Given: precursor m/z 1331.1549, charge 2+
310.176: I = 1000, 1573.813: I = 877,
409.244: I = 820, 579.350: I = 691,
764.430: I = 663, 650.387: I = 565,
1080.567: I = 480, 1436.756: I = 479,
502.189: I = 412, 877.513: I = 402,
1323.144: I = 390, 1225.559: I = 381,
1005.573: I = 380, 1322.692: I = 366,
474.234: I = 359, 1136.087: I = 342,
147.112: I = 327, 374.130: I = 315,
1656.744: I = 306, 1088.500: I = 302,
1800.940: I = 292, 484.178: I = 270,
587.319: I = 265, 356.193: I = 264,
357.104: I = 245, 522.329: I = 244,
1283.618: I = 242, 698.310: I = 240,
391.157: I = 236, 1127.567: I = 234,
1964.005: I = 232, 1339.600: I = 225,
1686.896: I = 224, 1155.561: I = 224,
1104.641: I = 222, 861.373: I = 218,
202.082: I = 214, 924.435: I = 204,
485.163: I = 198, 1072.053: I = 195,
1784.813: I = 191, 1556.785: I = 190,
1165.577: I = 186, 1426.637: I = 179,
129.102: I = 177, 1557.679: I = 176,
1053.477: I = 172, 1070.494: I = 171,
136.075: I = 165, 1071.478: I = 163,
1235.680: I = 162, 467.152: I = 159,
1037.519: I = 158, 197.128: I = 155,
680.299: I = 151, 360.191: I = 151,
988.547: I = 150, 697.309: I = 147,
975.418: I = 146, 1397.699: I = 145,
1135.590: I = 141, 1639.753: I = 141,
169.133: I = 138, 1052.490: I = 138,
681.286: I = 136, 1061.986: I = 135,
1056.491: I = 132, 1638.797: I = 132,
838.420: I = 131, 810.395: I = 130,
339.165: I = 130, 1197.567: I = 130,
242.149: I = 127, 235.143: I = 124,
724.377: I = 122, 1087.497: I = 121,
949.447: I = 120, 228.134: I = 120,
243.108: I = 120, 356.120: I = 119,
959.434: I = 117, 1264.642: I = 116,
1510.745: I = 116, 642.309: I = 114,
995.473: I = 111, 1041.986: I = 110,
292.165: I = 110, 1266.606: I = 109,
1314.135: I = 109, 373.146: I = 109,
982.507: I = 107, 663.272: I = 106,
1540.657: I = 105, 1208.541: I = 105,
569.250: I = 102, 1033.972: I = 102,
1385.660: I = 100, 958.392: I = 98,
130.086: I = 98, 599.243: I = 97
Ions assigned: 147.112 (y1 +K); 310.176 (y2 +Y); 409.244 (y3 +V); 522.329 (y4 +I); 579.350 (y5 +G); 650.387 (y6 +A); 764.430 (y7 +N); 877.513 (y8 +L); 1005.573 (y9 +Q); 1104.641 (y10 +V); 1235.680 (y11 +M); 1436.756 (y13 +NS); 1573.813 (y14 +H); 1686.896 (y15 +I); 1800.940 (y16 +N); 1964.005 (y17 +Y); 982.507 (y17^2); 1080.567 (y19^2 +PV); 202.082 (b2 +SN); 374.130 (b4 +GD); 502.189 (b5 +Q); 599.243 (b6 +P); 698.310 (b7 +V); 861.373 (b8 +Y); 975.418 (b9 +N); 1088.500 (b10 +I); 1225.559 (b11 +H); 1339.600 (b12 +N); 1426.637 (b13 +S); 1557.679 (b14 +M); 1656.744 (b15 +V); 1784.813 (b16 +Q); 949.447 (b17^2 +L); 1041.986 (b19^2 +NA); 1070.494 (b20^2 +G); 129.102 (y1-H2O); 130.086 (y1-NH3); 292.165 (y2-H2O); 988.547 (y9-NH3); 1556.785 (y14-NH3); 1072.053 (y19-NH3^2); 1135.590 (y20-H2O^2); 1136.087 (y20-NH3^2); 356.120 (b4-H2O); 357.104 (b4-NH3); 484.178 (b5-H2O); 485.163 (b5-NH3); 680.299 (b7-H2O); 681.286 (b7-NH3); 958.392 (b9-NH3); 1071.478 (b10-NH3); 1208.541 (b11-NH3); 1540.657 (b14-NH3); 1061.986 (b20-NH3^2); 1197.567 (a11); 169.133 (PV-CO internal); 197.128 (PV internal); 228.134 (NI internal); 242.149 (QL internal); 243.108 (NAG internal); 356.193 (QLN internal); 360.191 (PVY internal); 474.234 (PVYN internal); 587.319 (PVYNI internal); 724.377 (PVYNIH internal); 136.075 (imm. Y)
Possible identities:
1) SNGDQPVYNIHNSMVQLNAGIVYK: 99%
PTMs: none; Chemical formula: C116H181N33O37S; Calculated mass: 2660.3017 Da; Mass error: -2.4 ppm; Backbone bonds with an ion: 21 of 23; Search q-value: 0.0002; Observed mass: 2660.295 Da

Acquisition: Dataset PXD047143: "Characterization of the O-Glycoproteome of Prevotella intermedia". Organism(s): Prevotella intermedia ATCC 25611 = DSM 20706. The sample: strain: ATCC 25611. Protein cleavage by trypsin. These spectra were measured on Orbitrap Fusion Lumos.